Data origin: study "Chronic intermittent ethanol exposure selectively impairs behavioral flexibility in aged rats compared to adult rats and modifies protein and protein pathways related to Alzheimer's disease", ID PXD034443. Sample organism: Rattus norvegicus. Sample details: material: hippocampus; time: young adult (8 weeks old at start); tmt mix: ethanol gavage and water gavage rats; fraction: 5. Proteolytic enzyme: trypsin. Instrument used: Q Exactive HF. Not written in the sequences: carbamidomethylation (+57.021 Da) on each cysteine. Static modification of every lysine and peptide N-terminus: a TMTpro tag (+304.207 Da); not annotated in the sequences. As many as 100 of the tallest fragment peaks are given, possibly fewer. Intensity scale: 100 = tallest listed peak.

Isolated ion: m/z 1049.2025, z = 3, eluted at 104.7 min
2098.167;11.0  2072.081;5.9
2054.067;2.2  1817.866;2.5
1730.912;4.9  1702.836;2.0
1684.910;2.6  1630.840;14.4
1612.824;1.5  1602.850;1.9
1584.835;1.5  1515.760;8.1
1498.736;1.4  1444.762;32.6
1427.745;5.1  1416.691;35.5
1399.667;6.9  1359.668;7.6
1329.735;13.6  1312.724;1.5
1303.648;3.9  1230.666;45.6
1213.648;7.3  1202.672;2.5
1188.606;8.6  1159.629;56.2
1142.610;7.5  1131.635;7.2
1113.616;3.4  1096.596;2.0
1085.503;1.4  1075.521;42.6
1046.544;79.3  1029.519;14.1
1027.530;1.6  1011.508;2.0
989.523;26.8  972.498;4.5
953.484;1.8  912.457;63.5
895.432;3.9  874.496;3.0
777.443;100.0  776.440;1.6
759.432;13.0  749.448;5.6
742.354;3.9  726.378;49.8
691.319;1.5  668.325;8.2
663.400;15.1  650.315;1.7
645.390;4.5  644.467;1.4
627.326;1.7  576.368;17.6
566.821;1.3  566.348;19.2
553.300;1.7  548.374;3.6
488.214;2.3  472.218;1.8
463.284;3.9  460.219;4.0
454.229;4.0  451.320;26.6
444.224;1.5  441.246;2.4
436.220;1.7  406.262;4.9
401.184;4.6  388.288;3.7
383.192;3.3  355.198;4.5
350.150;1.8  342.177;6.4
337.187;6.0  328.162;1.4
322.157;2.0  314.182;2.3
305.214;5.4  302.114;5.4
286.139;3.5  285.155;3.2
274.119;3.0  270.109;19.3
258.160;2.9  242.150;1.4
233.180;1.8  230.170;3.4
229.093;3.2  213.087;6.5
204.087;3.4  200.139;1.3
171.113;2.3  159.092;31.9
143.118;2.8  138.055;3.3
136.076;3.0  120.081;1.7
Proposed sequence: TGLSNPDGLAVDWVGGNLYWCDK
Chance of being right: 0.99
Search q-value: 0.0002
Species: Rattus norvegicus
Order not shown by the fragments: G16-N17
Labelled peaks: 136.076 -> Y immonium | 143.118 -> int GL-CO | 159.092 -> W immonium | 171.113 -> int GL | 213.087 -> int PD | 229.093 -> int GGN | 242.150 -> int GLA | 270.109 -> int PDG | 274.119 -> int DW-CO | 285.155 -> int GNL | 286.139 -> int DGL | 302.114 -> int DW | 305.214 -> intact tag | 322.157 -> int YW-CO | 328.162 -> int VGGN | 342.177 -> int GGNL | 350.150 -> int YW | 383.192 -> int PDGL | 401.184 -> int VDW | 406.262 -> b1 | 451.320 -> y1 | 454.229 -> int PDGLA | 463.284 -> b2 | 472.218 -> int AVDW | 548.374 -> a3 | 553.300 -> int PDGLAV | 566.348 -> y2 | 576.368 -> b3 | 645.390 -> b4-H2O | 663.400 -> b4 | 726.378 -> y3 | 749.448 -> a5 | 759.432 -> b5-H2O | 777.443 -> b5 | 874.496 -> b6 | 895.432 -> y4-NH3 | 912.457 -> y4 | 972.498 -> b7-NH3 | 989.523 -> b7 | 1029.519 -> b8-NH3 | 1046.544 -> b8 | 1075.521 -> y5 | 1131.635 -> a9 | 1142.610 -> b9-NH3 | 1159.629 -> b9 | 1188.606 -> y6 | 1202.672 -> a10 | 1213.648 -> b10-NH3 | 1230.666 -> b10 | 1329.735 -> b11 | 1359.668 -> y8 | 1399.667 -> y9-NH3 | 1416.691 -> y9 | 1427.745 -> b12-NH3 | 1444.762 -> b12 | 1498.736 -> y10-NH3 | 1515.760 -> y10 | 1602.850 -> a13 | 1612.824 -> b13-H2O | 1630.840 -> b13 | 2054.067 -> b18-NH3